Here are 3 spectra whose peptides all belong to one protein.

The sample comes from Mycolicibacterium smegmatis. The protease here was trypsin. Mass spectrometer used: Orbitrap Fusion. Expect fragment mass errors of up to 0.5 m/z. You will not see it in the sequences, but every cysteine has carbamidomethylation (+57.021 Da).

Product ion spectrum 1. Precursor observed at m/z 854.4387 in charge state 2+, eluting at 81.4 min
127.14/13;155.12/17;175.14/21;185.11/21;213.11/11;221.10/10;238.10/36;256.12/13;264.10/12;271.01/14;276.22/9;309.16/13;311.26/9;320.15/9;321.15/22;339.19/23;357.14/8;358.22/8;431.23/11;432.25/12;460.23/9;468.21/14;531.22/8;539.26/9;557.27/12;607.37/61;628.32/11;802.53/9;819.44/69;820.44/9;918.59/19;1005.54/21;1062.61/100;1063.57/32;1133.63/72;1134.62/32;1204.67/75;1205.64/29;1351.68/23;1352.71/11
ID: GPTTFAAGSVPDFAITR
Chance of being right: 0.99
Annotated peaks: a2 = 127.14; b2 = 155.12; y1 = 175.14; b3-H2O = 238.10; b3 = 256.12; y2 = 276.22; b4-H2O = 339.19; b4 = 357.14; y4 = 460.23; b6-H2O = 557.27; y5 = 607.37; b7-H2O = 628.32; y7-NH3 = 802.53; y7 = 819.44; y7 M+1 = 820.44; y8 = 918.59; y9 = 1005.54; y10 = 1062.61; y10 M+1 = 1063.57; y11 = 1133.63; y11 M+1 = 1134.62; y12 = 1204.67; y12 M+1 = 1205.64; y13 = 1351.68; y13 M+1 = 1352.71

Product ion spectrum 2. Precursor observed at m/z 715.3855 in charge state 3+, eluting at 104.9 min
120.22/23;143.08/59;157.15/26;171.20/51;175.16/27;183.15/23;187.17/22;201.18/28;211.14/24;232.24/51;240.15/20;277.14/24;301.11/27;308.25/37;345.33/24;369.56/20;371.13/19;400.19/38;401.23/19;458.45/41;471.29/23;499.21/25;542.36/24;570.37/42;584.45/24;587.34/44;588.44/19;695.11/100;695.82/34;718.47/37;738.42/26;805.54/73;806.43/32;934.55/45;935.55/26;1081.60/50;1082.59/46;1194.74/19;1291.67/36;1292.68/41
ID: VAVTGAAVSPPLFESMELLGR
Chance of being right: 0.99
Annotated peaks: Imm-F = 120.22; a2 = 143.08; y1-H2O = 157.15; b2 = 171.20; y1 = 175.16; y2 = 232.24; y3 = 345.33; y4 = 458.45; a6 = 471.29; b6 = 499.21; a7 = 542.36; b7 = 570.37; y5 = 587.34; y5 M+1 = 588.44; y12^2+ = 695.11; y6 = 718.47; y13^2+ or b9-H2O = 738.42; y7 = 805.54; y7 M+1 = 806.43; y8 = 934.55; y8 M+1 = 935.55; y9 = 1081.60; y10 = 1194.74; y11 = 1291.67

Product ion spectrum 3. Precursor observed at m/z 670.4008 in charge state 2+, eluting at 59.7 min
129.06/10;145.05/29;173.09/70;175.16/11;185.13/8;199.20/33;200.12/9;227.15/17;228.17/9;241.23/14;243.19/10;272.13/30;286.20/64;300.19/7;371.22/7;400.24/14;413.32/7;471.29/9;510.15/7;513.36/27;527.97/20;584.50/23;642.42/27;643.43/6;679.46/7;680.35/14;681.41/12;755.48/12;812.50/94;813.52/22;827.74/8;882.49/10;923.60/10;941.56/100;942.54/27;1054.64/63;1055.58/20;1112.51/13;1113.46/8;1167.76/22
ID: TALLEGLELKPR
Chance of being right: 0.99
Annotated peaks: a2 = 145.05; b2 = 173.09; y1 = 175.16; y2 = 272.13; b3 = 286.20; a4 = 371.22; y3 = 400.24; y8^2+ = 471.29; b5-H2O = 510.15; y4 = 513.36; y9^2+ = 527.97; y10^2+ = 584.50; y5 = 642.42; y5 M+1 = 643.43; b7-H2O = 680.35; y6 = 755.48; y7 = 812.50; y7 M+1 = 813.52; y8 = 941.56; y8 M+1 = 942.54; y9 = 1054.64; y9 M+1 = 1055.58; y10 = 1167.76

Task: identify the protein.
Glutamate--tRNA ligase (gltX, A0QUY7).

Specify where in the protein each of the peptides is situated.
GPTTFAAGSVPDFAITR (172-188), TALLEGLELKPR (433-444), VAVTGAAVSPPLFESMELLGR (452-472).

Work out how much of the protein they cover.
The peptides cover 50 of the 486 residues, i.e. 10%.